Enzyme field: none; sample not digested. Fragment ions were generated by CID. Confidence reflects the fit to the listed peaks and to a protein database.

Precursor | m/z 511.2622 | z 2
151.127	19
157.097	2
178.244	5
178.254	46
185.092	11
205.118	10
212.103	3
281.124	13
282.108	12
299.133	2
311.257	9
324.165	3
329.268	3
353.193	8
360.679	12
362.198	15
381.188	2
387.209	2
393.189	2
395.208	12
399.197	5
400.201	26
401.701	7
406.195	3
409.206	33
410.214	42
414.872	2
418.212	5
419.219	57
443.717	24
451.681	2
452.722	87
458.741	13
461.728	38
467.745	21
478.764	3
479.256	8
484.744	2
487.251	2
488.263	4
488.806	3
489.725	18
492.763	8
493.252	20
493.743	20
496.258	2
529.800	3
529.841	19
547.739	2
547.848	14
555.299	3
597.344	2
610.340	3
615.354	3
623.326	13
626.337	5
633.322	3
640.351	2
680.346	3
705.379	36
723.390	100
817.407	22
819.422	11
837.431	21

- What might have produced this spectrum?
  SPNPARGHSV (0.99)

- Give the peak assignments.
  157.097 -> a_2, 185.092 -> b_2, 205.118 -> y_2, 212.103 -> PN internal, 281.124 -> b_3-H2O, 282.108 -> b_3-NH3, 299.133 -> b_3, 324.165 -> y_3-H2O, 353.193 -> y_7-H2O++, 362.198 -> y_7++, 381.188 -> y_4-H2O, 399.197 -> y_4, 400.201 -> b_8-H2O++, 409.206 -> b_8++, 410.214 -> y_8-H2O++, 419.219 -> y_8++, 443.717 -> b_9-H2O++, 452.722 -> b_9++, 458.741 -> y_9-H2O++, 467.745 -> y_9++, 555.299 -> y_5, 623.326 -> b_6, 626.337 -> y_6, 680.346 -> b_7, 705.379 -> y_7-H2O, 723.390 -> y_7, 817.407 -> b_8, 819.422 -> y_8-H2O, 837.431 -> y_8

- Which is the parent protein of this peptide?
  Myc proto-oncogene protein (MYC, P01106), residues 176 to 185.

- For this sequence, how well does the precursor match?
  The mass error is -0.2 ppm, as the calculated m/z is 511.2623.